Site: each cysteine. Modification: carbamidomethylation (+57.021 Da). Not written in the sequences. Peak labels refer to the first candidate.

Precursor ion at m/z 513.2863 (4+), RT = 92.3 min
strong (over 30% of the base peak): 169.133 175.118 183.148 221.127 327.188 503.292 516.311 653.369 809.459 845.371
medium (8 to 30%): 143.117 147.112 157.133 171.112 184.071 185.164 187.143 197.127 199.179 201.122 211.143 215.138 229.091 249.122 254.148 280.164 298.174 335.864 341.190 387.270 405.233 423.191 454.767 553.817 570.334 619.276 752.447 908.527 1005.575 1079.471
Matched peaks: 143.117 = internal VA-28 | 169.133 = internal PV-28 | 171.112 = internal VA | 175.118 = y1 | 187.143 = internal IT-28 | 197.127 = internal PV | 215.138 = internal IT | 229.091 = b2 | 254.148 = internal PVG | 280.164 = internal TPV-18 | 298.174 = internal TPV | 327.188 = y5^2 | 335.864 = y9^3 | 387.270 = y3 | 405.233 = y7^2 | 454.767 = y8^2 | 503.292 = y9^2 | 516.311 = y4 | 553.817 = y10^2 | 653.369 = y5 | 809.459 = y7 | 908.527 = y8 | 1005.575 = y9
Best candidate: NNEFRVAITPVGVHELVR - very strong
Modified residues: none | Formula: C91H148N28O26 | Monoisotopic mass: 2049.1120 Da | Error: +2.0 ppm | Intensity explained: 62% | Cleavages seen: 9 of 17 | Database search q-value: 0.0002 | Measured neutral mass: 2049.116 Da | Order not fixed by the main ion series: E3-I8, G12-V13, L16-V17

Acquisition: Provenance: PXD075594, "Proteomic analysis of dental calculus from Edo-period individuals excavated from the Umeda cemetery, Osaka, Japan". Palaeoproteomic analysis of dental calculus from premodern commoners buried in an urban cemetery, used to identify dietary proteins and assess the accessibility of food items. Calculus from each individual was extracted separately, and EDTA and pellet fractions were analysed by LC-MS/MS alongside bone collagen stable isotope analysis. Experimental condition: organism: Homo sapiens; material: dental calculus (archaeological). The sample was digested using trypsin. Precursors were fragmented using HCD; instrument: Q Exactive Plus.